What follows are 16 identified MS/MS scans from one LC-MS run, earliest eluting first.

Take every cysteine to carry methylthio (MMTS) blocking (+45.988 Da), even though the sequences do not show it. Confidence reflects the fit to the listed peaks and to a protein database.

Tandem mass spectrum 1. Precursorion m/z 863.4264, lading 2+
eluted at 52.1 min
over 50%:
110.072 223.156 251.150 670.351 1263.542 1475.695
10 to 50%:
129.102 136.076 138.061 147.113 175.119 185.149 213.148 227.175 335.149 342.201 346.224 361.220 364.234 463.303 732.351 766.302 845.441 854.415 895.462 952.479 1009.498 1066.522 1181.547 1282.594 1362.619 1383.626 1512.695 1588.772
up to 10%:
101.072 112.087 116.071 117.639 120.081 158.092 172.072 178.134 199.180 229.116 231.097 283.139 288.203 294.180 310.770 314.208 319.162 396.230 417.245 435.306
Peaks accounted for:
110.072	immonium H
112.087	immonium R-NH3
158.092	y1-NH3
175.119	y1
199.180	internal LL-CO
223.156	a2
227.175	internal LL
251.150	b2
346.224	b3-H2O
364.234	b3
417.245	y3
435.306	a4
463.303	b4
732.351	y6
854.415	precursor-H2O²⁺
1263.542	y12
1362.619	y13
1475.695	y14
1588.772	y15
Interpretation: HLLVSNTGGDGEEIER
Match confidence: 0.90
Molecular formula: C71H116N22O28
Monoisotopic mass: 1724.8329 Da
Error: +3.1 ppm
Protein: Nuclear pore complex protein Nup155 (NUP155, F1NPS0)
Likely also present: LVETTDGGGPQPPDSVR [z=2] - b3 342.201, y3 361.220, y6 670.351, y8 895.462, y9 952.479, y11 1066.522, y12 1181.547, y13 1282.594, y15 1512.695

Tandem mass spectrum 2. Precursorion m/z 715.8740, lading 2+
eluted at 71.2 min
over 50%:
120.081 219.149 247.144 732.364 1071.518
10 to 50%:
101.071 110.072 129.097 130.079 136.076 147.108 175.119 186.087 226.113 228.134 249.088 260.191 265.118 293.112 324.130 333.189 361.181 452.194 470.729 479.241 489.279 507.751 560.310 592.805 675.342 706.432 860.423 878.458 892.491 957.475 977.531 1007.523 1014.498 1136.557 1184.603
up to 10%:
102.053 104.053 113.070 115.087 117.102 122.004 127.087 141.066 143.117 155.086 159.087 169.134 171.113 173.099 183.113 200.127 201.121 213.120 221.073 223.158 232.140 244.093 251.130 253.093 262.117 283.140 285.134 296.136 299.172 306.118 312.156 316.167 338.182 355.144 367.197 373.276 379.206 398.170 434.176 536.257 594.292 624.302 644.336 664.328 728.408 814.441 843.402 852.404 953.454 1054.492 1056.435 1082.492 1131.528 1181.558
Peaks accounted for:
101.071	immonium Q
120.081	immonium F
143.117	internal IG-CO
171.113	internal IG
175.119	y1
183.113	internal VT-H2O
186.087	internal QG
201.121	internal VT
219.149	a2
228.134	internal IGG
232.140	y2
244.093	internal GDA
247.144	b2
283.140	internal GPQ
333.189	y3
398.170	internal PQGD
470.729	y10-NH3²⁺
479.241	y10²⁺
489.279	y5
507.751	y11²⁺
536.257	y12²⁺
560.310	y6
592.805	y13²⁺
675.342	y7
732.364	y8
843.402	y9-NH3
860.423	y9
957.475	y10
1014.498	y11
1054.492	y12-NH3
1071.518	y12
1184.603	y13
Interpretation: FVIGGPQGDAGVTGR
Match confidence: 0.99
Molecular formula: C62H99N19O20
Monoisotopic mass: 1429.7314 Da
Error: +1.4 ppm
Protein: S-adenosylmethionine synthase (MAT1A, E1C735)

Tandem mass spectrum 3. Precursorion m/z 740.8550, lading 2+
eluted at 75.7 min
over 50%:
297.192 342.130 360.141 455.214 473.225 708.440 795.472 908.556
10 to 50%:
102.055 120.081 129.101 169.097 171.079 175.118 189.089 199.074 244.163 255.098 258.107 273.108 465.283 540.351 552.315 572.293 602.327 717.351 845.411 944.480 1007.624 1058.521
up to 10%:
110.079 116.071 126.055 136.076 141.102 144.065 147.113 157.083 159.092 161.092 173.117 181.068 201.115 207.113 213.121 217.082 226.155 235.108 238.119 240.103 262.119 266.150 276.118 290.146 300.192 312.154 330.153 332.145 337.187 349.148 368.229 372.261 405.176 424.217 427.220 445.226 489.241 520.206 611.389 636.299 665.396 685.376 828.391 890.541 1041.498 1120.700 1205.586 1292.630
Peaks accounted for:
120.081	immonium F
161.092	a2
171.079	b2-H2O
175.118	y1
189.089	b2
258.107	b3-H2O
276.118	b3
290.146	y2
349.148	internal SFN
405.176	b4-H2O
489.241	y4
520.206	b5-NH3
602.327	y5
636.299	b6
717.351	y6
828.391	y7-NH3
845.411	y7
944.480	y8
1041.498	y9-NH3
1058.521	y9
1205.586	y10
1292.630	y11
Interpretation: STSFNVQDLQADR
Match confidence: 0.99
Molecular formula: C61H97N19O24
Monoisotopic mass: 1479.6954 Da
Error: +0.0 ppm

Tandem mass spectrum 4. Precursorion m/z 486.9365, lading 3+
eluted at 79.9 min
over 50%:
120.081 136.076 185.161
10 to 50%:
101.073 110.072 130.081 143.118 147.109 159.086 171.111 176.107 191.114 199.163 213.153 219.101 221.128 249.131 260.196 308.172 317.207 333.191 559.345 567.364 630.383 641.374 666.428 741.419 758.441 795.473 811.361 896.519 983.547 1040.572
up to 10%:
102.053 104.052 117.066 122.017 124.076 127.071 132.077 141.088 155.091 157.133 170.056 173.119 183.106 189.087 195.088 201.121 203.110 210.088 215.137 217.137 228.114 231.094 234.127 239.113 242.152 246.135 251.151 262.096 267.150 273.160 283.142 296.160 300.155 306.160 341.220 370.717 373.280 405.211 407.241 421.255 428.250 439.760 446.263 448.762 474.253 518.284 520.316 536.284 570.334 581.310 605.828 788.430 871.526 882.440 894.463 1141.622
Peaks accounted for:
110.072	immonium H
120.081	immonium F
143.118	a2
171.111	b2
260.196	y2
308.172	internal GHL
373.280	y3
407.241	internal VGHL
421.255	internal GHLI
439.760	y8-H2O²⁺
448.762	y8²⁺
567.364	y5
666.428	y6
795.473	y7
896.519	y8
983.547	y9
1040.572	y10
1141.622	y11
Interpretation: VAFTGSTEVGHLIK
Match confidence: 0.99
Molecular formula: C66H107N17O20
Monoisotopic mass: 1457.7878 Da
Error: -0.1 ppm
Protein: aldehyde dehydrogenase (NAD(+)) (ALDH2, A0A8V1ABW8)

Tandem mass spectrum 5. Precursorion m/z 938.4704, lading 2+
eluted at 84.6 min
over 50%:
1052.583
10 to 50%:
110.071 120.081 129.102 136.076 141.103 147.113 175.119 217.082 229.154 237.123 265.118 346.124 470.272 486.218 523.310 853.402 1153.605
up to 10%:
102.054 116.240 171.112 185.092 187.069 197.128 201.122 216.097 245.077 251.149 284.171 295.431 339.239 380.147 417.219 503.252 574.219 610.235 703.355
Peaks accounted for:
102.054	immonium E
110.071	immonium H
129.102	y1-H2O
136.076	immonium Y
147.113	y1
171.112	internal AV
217.082	internal TD
237.123	a2
245.077	internal DE
265.118	b2
284.171	y2
346.124	internal TDE
380.147	internal YTD
470.272	y4
610.235	b5
Interpretation: TYTDELTPIDSAVSVHK
Match confidence: 0.90
Molecular formula: C82H130N20O30
Monoisotopic mass: 1874.9262 Da
Error: +0.0 ppm
Protein: NADH dehydrogenase [ubiquinone] iron-sulfur protein 3, mitochondrial (NDUFS3, A0A8V1A222)

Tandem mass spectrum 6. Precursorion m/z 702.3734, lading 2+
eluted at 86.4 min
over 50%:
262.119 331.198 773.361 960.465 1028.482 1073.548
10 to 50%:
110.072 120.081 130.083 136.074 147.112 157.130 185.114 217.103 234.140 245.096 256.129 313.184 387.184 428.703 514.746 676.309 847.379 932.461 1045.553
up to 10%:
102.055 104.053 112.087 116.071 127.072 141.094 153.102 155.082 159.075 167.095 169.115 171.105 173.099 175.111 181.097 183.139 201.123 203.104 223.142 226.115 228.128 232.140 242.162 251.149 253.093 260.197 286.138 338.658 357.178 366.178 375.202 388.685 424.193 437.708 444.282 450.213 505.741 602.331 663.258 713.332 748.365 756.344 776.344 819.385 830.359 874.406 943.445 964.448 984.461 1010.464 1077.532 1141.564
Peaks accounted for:
102.055	immonium E
112.087	immonium R-NH3
147.112	y1
313.184	y3-H2O
331.198	y3
424.193	b7²⁺
444.282	y4
663.258	b5
776.344	b6
819.385	a7
830.359	b7-NH3
847.379	b7
943.445	b8-NH3
960.465	b8
1045.553	a9
1073.548	b9
Interpretation: RVCEEIAIIPSK
Match confidence: 0.99
Molecular formula: C60H106N16O18S2
Monoisotopic mass: 1402.7312 Da
Error: +0.7 ppm
Protein: Small ribosomal subunit protein eS17 (RPS17, P08636)
Likely also present: FNLPGTPPESMGR [z=2] - y2 232.140, b2 262.119, b3 375.202, y4 450.213, y6 676.309, y7 773.361, y8 874.406, y10 1028.482, y11 1141.564

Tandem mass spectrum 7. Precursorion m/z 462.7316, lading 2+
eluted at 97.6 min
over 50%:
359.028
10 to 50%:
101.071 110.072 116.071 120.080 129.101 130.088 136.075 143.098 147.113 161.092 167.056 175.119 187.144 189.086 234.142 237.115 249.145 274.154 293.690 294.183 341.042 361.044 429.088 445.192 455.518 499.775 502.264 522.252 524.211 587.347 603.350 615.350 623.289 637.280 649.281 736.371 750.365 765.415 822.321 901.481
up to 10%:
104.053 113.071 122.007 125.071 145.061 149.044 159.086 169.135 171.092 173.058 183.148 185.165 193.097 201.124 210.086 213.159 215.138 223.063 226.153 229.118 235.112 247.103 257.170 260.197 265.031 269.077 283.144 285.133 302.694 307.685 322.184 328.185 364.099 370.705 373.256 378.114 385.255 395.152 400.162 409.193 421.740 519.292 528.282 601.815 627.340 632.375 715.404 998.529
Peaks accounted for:
129.101	y1-H2O
130.088	y1-NH3
147.113	y1
161.092	a2
189.086	b2
260.197	y2
409.193	y3
524.211	y4
623.289	y5
736.371	y6
Interpretation: STIVDCLK
Match confidence: 0.90
Molecular formula: C38H69N9O13S2
Monoisotopic mass: 923.4456 Da
Error: +3.3 ppm

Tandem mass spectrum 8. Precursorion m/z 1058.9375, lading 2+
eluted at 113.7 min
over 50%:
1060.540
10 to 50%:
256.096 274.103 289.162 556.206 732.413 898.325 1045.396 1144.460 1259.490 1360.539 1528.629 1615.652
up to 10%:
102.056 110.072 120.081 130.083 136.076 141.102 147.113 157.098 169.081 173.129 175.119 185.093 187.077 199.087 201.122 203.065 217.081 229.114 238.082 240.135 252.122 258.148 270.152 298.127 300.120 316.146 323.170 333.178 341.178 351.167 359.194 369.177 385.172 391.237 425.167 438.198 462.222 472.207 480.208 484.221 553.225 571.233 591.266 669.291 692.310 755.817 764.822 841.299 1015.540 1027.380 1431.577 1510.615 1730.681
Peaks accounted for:
102.056	a1
120.081	immonium F
147.113	y1
157.098	internal SP-CO
173.129	internal SL-CO
185.093	internal SP
201.122	internal SL
203.065	internal DS
217.081	internal TD
256.096	b3-H2O
258.148	y2-H2O
274.103	b3
300.120	internal DSP
316.146	y3-NH3
333.178	y3
369.177	b4-H2O
385.172	internal PATD
462.222	y4
571.233	b6-H2O
591.266	y5
692.310	y6
755.817	y14-H2O²⁺
764.822	y14²⁺
841.299	y7
898.325	y8
1027.380	y9-H2O
1045.396	y9
1144.460	y10
1259.490	y11
1360.539	y12
1431.577	y13
1510.615	y14-H2O
1528.629	y14
1615.652	y15
1730.681	y16
Interpretation: EGSLDSPATDVFGCTEEGEK
Match confidence: 0.99
Molecular formula: C86H133N21O37S2
Monoisotopic mass: 2115.8613 Da
Error: -0.4 ppm

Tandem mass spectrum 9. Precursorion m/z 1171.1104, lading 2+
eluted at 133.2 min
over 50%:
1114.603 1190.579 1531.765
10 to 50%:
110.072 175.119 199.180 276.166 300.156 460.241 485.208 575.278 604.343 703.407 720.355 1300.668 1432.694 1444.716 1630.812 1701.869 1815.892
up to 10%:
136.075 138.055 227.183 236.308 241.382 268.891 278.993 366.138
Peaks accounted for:
175.119	y1
199.180	a2
276.166	y2
604.343	y5
703.407	y6
1114.603	y9
1300.668	y10
1444.716	y12
1531.765	y13
1630.812	y14
1701.869	y15
1815.892	y16
Interpretation: IINGQNAVSGSWPWQVSLQTR
Match confidence: 0.99
Molecular formula: C104H161N31O31
Monoisotopic mass: 2340.1975 Da
Error: +3.7 ppm
Protein: Chymotrypsin like (CTRL, A0A8V0ZU28)

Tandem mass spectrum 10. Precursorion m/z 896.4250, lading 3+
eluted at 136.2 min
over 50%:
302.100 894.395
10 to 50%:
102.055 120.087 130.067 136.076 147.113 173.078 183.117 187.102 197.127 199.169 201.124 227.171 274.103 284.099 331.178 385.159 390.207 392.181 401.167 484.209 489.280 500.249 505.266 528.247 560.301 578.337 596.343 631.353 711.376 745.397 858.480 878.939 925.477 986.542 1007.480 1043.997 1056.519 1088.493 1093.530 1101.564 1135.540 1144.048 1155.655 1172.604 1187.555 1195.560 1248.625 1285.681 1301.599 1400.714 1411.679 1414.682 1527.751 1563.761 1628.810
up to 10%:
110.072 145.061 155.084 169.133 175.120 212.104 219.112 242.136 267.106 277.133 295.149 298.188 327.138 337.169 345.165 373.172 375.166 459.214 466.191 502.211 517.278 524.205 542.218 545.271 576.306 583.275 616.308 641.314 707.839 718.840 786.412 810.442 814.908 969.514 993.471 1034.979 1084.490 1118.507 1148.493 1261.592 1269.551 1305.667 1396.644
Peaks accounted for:
102.055	immonium E
110.072	immonium H
145.061	a2
147.113	y1
201.124	y2-NH3
274.103	a3
302.100	b3
373.172	a4
401.167	b4
484.209	b5-H2O
502.211	b5
583.275	b6-H2O
596.343	y5
707.839	y12²⁺
711.376	y6
810.442	y7
814.908	y14²⁺
878.939	y16²⁺
925.477	y8
993.471	y18²⁺
1034.979	y19-H2O²⁺
1043.997	y19²⁺
1056.519	y9
1093.530	y20²⁺
1135.540	y21-NH3²⁺
1144.048	y21²⁺
1187.555	y10
1301.599	y11
1414.682	y12
1527.751	y13
1628.810	y14
Interpretation: DGEVTVTNDGATILNMMDVDHQIAK
Match confidence: 0.99
Molecular formula: C111H183N31O42S2
Monoisotopic mass: 2686.2578 Da
Error: -1.7 ppm
Protein: T-complex protein 1 subunit epsilon (CCT5, Q5F411)
Likely also present: LGPNYLQIPVNCPYR [z=2] - y1 175.120, b5 545.271, b7 786.412, y7 894.395, y8 1007.480, y10 1248.625, y11 1411.679

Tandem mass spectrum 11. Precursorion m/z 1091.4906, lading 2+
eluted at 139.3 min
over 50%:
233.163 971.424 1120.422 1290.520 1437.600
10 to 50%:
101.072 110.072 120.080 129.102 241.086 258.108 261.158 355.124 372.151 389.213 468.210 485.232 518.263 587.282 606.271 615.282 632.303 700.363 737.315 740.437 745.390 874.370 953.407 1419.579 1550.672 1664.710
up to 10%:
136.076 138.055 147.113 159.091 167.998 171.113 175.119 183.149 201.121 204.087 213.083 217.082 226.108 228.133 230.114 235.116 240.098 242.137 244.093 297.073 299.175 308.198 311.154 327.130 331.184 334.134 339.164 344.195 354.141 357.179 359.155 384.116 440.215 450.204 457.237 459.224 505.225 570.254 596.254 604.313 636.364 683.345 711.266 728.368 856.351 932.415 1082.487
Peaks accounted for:
101.072	immonium Q
110.072	immonium H
120.080	immonium F
129.102	y1-H2O
147.113	y1
171.113	internal GI
228.133	internal NI
230.114	internal QE-CO
233.163	a2
240.098	internal QE-H2O
244.093	internal EN
258.108	internal QE
261.158	b2
339.164	internal ENI-H2O
354.141	internal QEN-H2O
357.179	internal ENI
359.155	y3-NH3
372.151	internal QEN
384.116	internal CPH
389.213	b3
485.232	internal IQEN
505.225	y4
518.263	b4
606.271	y5
615.282	b5-NH3
632.303	b5
728.368	b6-NH3
737.315	y6
745.390	b6
856.351	y7-H2O
874.370	y7
953.407	y8-H2O
971.424	y8
1082.487	precursor-H2O²⁺
1120.422	y9
1290.520	y11
1419.579	y12-H2O
1437.600	y12
1550.672	y13
1664.710	y14
Interpretation: FIQENIFGICPHMTEDNK
Match confidence: 0.99
Molecular formula: C95H144N24O29S3
Monoisotopic mass: 2180.9693 Da
Error: -1.2 ppm
Protein: Protein disulfide-isomerase A3 (PDIA3, Q8JG64)

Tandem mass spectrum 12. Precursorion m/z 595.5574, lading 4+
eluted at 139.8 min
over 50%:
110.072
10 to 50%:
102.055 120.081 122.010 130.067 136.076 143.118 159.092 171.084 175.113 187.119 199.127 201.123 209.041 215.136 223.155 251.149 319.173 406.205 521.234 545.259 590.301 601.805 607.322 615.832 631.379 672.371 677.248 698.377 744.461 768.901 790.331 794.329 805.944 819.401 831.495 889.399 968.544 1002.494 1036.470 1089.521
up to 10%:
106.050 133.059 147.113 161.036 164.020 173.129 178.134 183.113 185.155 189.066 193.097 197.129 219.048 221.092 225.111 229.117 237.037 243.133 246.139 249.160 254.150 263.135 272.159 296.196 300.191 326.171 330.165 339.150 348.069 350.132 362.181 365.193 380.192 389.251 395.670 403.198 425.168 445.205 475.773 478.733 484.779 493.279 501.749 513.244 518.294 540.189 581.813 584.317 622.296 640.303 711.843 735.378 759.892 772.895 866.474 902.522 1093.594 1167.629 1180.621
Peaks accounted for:
102.055	immonium E
110.072	immonium H
159.092	immonium W
223.155	a2
225.111	b4-NH3²⁺
251.149	b2
319.173	y3
330.165	internal LES
365.193	internal LNH
406.205	y4
493.279	internal HLLE
521.234	y5
607.322	b11-NH3²⁺
615.832	b11²⁺
622.296	b6-H2O
640.303	b6
672.371	b12²⁺
735.378	b7-H2O
794.329	y7
866.474	b8
1036.470	y9
1093.594	b10
Interpretation: HLSQSSLLLNHLLESWDSGSR
Match confidence: 0.99
Molecular formula: C103H163N31O34
Monoisotopic mass: 2378.1979 Da
Error: +1.1 ppm
Protein: Transmembrane protein 214 (TMEM214, A0A8V0XVN2)

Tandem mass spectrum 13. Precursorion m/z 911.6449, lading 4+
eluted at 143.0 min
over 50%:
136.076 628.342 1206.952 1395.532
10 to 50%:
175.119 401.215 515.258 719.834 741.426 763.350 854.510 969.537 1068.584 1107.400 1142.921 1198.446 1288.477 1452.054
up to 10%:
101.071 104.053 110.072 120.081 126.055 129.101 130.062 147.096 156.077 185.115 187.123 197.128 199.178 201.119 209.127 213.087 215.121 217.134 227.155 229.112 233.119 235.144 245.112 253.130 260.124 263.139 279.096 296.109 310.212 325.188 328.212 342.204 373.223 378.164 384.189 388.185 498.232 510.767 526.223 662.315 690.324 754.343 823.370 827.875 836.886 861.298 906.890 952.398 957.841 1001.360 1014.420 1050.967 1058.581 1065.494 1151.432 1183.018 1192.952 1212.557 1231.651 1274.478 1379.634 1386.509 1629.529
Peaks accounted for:
101.071	immonium Q
110.072	immonium H
120.081	immonium F
136.076	immonium Y
175.119	y1
213.087	internal PD
235.144	internal YV-CO
263.139	internal YV
279.096	b2
325.188	internal LNP
342.204	internal DLL
378.164	internal YVD
384.189	y3-NH3
401.215	y3
498.232	y4-NH3
515.258	y4
628.342	y5
741.426	y6
854.510	y7
861.298	b7
957.841	b15²⁺
969.537	y8
1001.360	b16²⁺
1068.584	y9
1107.400	b18²⁺
1142.921	b19²⁺
1198.446	b20-NH3²⁺
1206.952	b20²⁺
1231.651	y10
1288.477	b21²⁺
1386.509	b23-H2O²⁺
1395.532	b23²⁺
1452.054	b24²⁺
1629.529	b13
Interpretation: YDDSQDHFCELDDERSPDAQYVDLLLNPER
Match confidence: 0.99
Molecular formula: C154H227N41O58S2
Monoisotopic mass: 3642.5515 Da
Error: -0.3 ppm
Protein: Endoplasmic reticulum oxidoreductase 1 beta (ERO1B, A0A8V0Y127)

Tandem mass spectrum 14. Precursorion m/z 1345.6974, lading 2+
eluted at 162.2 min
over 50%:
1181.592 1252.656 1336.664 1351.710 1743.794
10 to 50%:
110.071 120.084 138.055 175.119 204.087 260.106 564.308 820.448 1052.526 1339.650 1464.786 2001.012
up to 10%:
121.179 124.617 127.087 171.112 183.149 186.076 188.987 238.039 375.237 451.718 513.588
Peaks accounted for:
110.071	immonium H
175.119	y1
375.237	y3
820.448	y8
1052.526	y10
1181.592	y22²⁺
1252.656	y12
1336.664	precursor-H2O²⁺
1339.650	b12
1351.710	y13
1464.786	y14
2001.012	y19
Interpretation: LTNPTYGDLNHLVSLTMSGVTTSLR
Match confidence: 0.90
Molecular formula: C116H192N32O39S
Monoisotopic mass: 2689.3745 Da
Error: +2.1 ppm

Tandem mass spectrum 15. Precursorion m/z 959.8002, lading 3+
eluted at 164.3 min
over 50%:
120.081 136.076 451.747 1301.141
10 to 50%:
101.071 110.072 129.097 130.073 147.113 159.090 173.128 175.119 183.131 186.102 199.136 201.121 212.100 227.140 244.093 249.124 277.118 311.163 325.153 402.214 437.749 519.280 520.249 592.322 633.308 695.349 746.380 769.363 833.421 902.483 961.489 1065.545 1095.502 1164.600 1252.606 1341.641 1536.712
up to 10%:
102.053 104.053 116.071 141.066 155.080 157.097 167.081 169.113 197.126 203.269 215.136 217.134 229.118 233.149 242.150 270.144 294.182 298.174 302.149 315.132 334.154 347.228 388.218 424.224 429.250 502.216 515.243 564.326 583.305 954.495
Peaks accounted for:
102.053	immonium E
110.072	immonium H
120.081	immonium F
136.076	immonium Y
147.113	y1
249.124	a2
277.118	b2
502.216	y4-H2O
592.322	internal PPLFH
633.308	y5
746.380	y6
833.421	y7
1095.502	y9
1252.606	y22²⁺
1301.141	y23²⁺
1341.641	b11
1536.712	y14
Interpretation: FEPPLFHPNVYPSGTVCLSILEEDK
Match confidence: 0.90
Molecular formula: C132H197N29O39S2
Monoisotopic mass: 2876.3765 Da
Error: +0.8 ppm
Protein: SUMO-conjugating enzyme UBC9 (UBE2I, P63283)

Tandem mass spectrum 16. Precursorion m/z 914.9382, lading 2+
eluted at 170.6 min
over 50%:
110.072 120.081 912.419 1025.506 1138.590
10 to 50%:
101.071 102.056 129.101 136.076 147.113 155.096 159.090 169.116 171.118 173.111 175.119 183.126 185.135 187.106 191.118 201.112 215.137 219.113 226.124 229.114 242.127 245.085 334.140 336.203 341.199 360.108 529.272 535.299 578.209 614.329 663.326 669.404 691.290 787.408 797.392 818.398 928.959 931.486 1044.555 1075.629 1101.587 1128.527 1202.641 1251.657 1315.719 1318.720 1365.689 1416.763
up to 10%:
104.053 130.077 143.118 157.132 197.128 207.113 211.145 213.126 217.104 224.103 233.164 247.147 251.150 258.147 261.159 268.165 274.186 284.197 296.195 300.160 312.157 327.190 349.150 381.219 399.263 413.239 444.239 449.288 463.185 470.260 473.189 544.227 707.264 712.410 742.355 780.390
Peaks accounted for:
102.056	immonium E
120.081	immonium F
175.119	y1
191.118	a2
219.113	b2
274.186	y2
334.140	b3
463.185	b4
473.189	internal DEDL
535.299	y4
578.209	b5
691.290	b6
797.392	y6
912.419	y7
1025.506	y8
1138.590	y9
1251.657	y10
Interpretation: FADEDLIIDFDNFVR
Match confidence: 0.99
Molecular formula: C84H121N19O27
Monoisotopic mass: 1827.8679 Da
Error: -3.3 ppm
Protein: Calpain-2 catalytic subunit (CAPN2, A0A8V0Z3U2)

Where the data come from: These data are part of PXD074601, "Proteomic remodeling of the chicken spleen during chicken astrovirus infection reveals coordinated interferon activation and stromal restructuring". The sample material stems from Gallus gallus. Recorded for this sample: strain: specific-pathogen-free White Leghorn; material: spleen; time: 4 days post-infection. Protein digestion was performed with trypsin. The instrument used was Q Exactive.